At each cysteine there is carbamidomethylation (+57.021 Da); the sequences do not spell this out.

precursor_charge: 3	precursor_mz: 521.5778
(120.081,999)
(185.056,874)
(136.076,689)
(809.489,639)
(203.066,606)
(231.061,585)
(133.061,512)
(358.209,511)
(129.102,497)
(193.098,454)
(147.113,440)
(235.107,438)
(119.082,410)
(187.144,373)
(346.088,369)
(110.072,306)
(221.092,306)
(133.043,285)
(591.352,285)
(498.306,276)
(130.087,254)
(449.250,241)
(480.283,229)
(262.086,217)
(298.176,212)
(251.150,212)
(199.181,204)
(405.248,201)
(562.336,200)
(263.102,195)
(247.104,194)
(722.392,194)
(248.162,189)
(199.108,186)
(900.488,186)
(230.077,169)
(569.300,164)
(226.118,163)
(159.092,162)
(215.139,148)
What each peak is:
y1 +K 147.113
y2 +T 248.162
y4 +HI 498.306
y7 +PTI 809.489
y7++ 405.248
b2 +DD 231.061
b3 +D 346.088
y1-H2O 129.102
y1-NH3 130.087
a2 203.066
int. PTIH 449.250
int. PTIHI 562.336
Imm-H 110.072
Imm-F 120.081
Imm-C(cam) 133.043
Possible peptides:
#1 DDDFTCPTIHITK - confident
Modifications: only the fixed ones; Molecular formula: C67H103N17O24S; Calculated mass: 1561.7083 Da; Protein: CUB-like domain-containing protein (dct-17, O02360); Protein positions: 22-34; Protein's organism: Caenorhabditis elegans; Specificity: one end was not made by the enzyme; Residues whose order the peaks leave open: F4-C6, P7-I9, H10-I11

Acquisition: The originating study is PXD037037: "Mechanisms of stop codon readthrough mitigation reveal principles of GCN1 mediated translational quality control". The study's record names Caenorhabditis elegans and Homo sapiens. The protease used was trypsin. Instrument: Q Exactive HF, HCD.